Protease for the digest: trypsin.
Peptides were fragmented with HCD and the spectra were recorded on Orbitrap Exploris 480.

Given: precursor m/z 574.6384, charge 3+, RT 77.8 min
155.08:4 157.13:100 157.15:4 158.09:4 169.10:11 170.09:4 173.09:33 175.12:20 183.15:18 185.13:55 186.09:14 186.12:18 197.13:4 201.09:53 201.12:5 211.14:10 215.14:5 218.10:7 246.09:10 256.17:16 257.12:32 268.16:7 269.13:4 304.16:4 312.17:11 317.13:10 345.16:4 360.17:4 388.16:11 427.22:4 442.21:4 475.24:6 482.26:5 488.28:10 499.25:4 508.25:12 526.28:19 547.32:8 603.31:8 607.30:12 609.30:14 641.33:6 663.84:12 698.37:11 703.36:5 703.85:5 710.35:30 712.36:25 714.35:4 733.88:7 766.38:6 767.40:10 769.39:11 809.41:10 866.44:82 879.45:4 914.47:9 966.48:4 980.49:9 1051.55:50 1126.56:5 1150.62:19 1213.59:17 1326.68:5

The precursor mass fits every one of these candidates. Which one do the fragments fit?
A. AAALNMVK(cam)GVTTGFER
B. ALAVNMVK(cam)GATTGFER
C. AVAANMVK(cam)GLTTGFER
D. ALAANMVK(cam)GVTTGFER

The answer is D. Matched b and y ions per candidate: 12 for A, 9 for B, 5 for C and 16 for D.

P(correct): 90%
Peak assignments:
* 175.12 = y1 +R
* 304.16 = y2 +E
* 508.25 = y4 +GF
* 609.30 = y5 +T
* 710.35 = y6 +T
* 809.41 = y7 +V
* 866.44 = y8 +G
* 1051.55 = y9 +K(cam)
* 526.28 = y9^2+
* 1150.62 = y10 +V
* 641.33 = y11^2+ +M
* 698.37 = y12^2+ +N
* 733.88 = y13^2+ +A
* 769.39 = y14^2+ +A
* 185.13 = b2 +AL
* 256.17 = b3 +A
* 158.09 = y1-17
* 157.13 = a2
* 186.09 = internal AN
* 201.12 = internal VT
* 218.10 = internal NM-28
* 246.09 = internal NM
* 257.12 = internal AAN
* 317.13 = internal ANM
* 345.16 = internal NMV
* 388.16 = internal AANM